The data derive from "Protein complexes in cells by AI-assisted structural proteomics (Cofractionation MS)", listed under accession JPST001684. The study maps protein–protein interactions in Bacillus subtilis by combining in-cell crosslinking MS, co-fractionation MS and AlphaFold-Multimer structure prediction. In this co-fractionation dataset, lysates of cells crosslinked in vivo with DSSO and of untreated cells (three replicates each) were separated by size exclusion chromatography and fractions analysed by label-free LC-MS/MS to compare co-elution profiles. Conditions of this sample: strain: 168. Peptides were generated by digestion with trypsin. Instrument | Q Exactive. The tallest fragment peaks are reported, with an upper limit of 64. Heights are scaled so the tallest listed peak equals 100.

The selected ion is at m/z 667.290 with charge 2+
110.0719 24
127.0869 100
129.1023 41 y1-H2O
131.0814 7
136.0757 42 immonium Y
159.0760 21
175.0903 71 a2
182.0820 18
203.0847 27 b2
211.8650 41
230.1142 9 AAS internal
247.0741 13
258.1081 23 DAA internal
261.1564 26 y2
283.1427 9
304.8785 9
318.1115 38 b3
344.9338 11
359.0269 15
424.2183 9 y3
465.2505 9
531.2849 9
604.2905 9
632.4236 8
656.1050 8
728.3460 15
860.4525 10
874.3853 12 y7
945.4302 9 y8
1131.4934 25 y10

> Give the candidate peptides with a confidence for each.
AMDAASSEFYNK
Estimated confidence: 0.99
Alternatives: n/a

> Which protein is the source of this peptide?
Enolase (eno, P37869), residues 240 to 251.

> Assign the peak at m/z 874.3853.
The ion observed at m/z 874.3853 is y7. It represents the last 7 residues (SSEFYNK), charge 1+.